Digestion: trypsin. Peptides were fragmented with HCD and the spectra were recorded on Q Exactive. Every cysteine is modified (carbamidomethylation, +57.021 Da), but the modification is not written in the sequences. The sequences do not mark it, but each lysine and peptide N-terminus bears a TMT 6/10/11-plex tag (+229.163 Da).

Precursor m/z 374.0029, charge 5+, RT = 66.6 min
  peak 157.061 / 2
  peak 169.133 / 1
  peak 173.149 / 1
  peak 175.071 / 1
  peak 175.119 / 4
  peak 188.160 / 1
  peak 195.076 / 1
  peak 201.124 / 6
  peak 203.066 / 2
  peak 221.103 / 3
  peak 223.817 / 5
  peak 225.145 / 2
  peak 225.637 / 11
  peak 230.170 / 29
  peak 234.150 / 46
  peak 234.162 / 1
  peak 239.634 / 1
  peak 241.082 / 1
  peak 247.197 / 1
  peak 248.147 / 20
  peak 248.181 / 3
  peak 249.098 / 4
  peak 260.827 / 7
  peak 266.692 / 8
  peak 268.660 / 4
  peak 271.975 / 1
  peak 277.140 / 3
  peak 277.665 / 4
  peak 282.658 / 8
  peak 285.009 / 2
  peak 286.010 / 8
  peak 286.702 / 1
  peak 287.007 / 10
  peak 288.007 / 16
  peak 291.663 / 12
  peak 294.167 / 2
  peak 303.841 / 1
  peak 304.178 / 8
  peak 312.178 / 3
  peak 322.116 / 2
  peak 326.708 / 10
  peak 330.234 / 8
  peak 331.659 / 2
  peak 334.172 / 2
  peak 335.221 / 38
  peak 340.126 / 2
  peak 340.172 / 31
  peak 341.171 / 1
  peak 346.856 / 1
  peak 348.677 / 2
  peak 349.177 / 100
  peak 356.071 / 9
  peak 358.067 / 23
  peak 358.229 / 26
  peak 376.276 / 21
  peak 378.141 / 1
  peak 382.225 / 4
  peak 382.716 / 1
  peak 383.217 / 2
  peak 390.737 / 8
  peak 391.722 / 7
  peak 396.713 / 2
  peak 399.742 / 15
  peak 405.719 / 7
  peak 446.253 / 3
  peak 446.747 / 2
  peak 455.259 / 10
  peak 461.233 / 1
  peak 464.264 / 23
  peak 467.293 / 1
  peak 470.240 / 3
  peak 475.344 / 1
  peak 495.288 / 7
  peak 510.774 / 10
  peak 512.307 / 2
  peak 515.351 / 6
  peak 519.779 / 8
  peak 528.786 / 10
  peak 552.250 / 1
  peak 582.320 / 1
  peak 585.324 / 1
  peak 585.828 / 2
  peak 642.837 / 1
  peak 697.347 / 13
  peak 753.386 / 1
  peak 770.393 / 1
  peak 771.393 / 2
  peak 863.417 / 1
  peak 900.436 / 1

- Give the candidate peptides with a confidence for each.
  QHSDLEEEHRK
Est. probability: 0.99

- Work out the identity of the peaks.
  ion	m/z
SD-CO internal	175.071
SD internal	203.066
y3 3+	223.817
cleaved tag	230.170
b2-NH3 2+	239.634
b2 2+	248.147
y2 2+	266.692
b3-H2O 2+	282.658
b3 2+	291.663
HR internal	294.167
HSD-H2O internal	322.116
y3-NH3 2+	326.708
a1	330.234
y3 2+	335.221
HSD internal	340.126
b4-H2O 2+	340.172
b4 2+	349.177
b1	358.229
y1	376.276
y4-H2O 2+	390.737
b5-H2O 2+	396.713
y4 2+	399.742
b5 2+	405.719
y5-H2O 2+	455.259
b6-H2O 2+	461.233
y5 2+	464.264
a2	467.293
b6 2+	470.240
b2	495.288
y2-NH3	515.351
y6-H2O 2+	519.779
y6 2+	528.786
EEHR internal	552.250
b3	582.320
y7 2+	585.324
y8 2+	642.837
b4	697.347

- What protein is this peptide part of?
  Golgi integral membrane protein 4 (GOLIM4, O00461), residues 131 to 141.

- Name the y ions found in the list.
  y1, y2, y3, y4, y5, y6, y7 and y8.

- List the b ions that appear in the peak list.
  b1, b2, b3, b4, b5 and b6.